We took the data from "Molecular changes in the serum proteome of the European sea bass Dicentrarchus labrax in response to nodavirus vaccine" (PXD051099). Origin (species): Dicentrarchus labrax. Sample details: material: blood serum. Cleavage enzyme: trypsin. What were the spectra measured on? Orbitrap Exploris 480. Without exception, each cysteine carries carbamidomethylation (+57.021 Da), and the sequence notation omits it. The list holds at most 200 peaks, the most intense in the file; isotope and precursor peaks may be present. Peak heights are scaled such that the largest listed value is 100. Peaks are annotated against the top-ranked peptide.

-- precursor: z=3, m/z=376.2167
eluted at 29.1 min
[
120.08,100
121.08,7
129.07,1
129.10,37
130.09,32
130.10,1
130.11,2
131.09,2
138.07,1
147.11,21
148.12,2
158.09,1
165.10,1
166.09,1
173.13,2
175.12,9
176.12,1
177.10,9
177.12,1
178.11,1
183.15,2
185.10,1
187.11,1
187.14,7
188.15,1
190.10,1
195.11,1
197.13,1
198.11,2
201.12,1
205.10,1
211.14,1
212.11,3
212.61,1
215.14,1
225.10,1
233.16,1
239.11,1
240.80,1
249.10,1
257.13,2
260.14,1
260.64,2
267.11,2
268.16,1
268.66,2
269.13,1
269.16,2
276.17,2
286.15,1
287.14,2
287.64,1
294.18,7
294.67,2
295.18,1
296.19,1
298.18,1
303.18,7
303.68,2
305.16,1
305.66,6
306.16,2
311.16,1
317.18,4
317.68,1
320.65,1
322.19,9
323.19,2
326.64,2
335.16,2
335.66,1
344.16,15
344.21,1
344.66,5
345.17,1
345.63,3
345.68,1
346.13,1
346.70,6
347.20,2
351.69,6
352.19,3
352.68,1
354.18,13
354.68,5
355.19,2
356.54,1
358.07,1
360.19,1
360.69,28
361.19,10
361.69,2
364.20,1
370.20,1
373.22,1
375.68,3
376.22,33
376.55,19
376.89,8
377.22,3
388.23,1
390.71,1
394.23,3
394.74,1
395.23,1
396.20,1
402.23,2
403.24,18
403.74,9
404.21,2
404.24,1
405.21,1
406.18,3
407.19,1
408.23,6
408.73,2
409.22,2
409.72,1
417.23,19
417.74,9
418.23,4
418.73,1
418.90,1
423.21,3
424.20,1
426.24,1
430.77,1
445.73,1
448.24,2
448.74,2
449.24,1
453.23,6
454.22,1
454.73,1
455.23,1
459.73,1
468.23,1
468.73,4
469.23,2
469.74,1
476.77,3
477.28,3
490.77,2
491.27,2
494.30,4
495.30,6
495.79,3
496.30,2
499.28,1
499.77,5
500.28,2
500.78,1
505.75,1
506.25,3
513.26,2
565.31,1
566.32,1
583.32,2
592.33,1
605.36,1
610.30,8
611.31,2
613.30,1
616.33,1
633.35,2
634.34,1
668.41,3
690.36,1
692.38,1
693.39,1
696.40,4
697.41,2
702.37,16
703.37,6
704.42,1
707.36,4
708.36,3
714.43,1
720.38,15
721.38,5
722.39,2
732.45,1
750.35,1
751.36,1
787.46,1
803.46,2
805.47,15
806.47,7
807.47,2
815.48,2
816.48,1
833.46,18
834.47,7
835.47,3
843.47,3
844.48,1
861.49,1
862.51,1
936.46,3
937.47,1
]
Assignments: y1 +K (147.11) | y2 +F (294.18) | y4 +SL (494.30) | y7 2+ +RPI (430.77) | y8 2+ +E (495.30) | b2 +HE (267.11) | b3 +R (423.21) | b3 2+ (212.11) | b4 2+ +P (260.64) | b5 +I (633.35) | b5 2+ (317.18) | b6 +S (720.38) | b6 2+ (360.69) | b7 +L (833.46) | b7 2+ (417.23) | b8 2+ +F (490.77) | y1-H2O (129.10) | y1-NH3 (130.09) | y2-H2O (276.17) | b2-H2O (249.10) | b3-NH3 (406.18) | b6-H2O (702.37) | b6-H2O 2+ (351.69) | b7-H2O 2+ (408.23) | a2 (239.11) | a6 (692.38) | a7 (805.47) | prec 3+ (376.22) | int(IS-CO) (173.13) | int(PI-CO) (183.15) | int(IS) (201.12) | int(PI) (211.14) | int(ER) (286.15) | int(PIS) (298.18) | immonium F (120.08) | immonium F M+1 (121.08) | y1-H2O M+1 (130.11) | y1-NH3 M+1 (131.09) | y1 M+1 (148.12) | b3 2+ M+1 (212.61) | b5 2+ M+1 (317.68) | b6-H2O 2+ M+1 (352.19) | b6 2+ M+1 (361.19) | prec 3+ M+1 (376.55) | prec 3+ M+2 (376.89) | prec 3+ M+3 (377.22) | b3-NH3 M+1 (407.19) | b7-H2O 2+ M+1 (408.73) | b7 2+ M+1 (417.74) | b7 2+ M+2 (418.23) | b7 2+ M+3 (418.73) | b8 2+ M+1 (491.27) | a6 M+1 (693.39) | b6-H2O M+1 (703.37) | b6 M+1 (721.38) | b6 M+2 (722.39) | a7 M+1 (806.47) | a7 M+2 (807.47) | b7 M+1 (834.47) | b7 M+2 (835.47)
Leading candidate: HERPISLFK [0.99]
Modifications: none; Error: -1.1 ppm; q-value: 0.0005; Cleavage: one end was not made by the enzyme; Order not fixed by the main ion series: none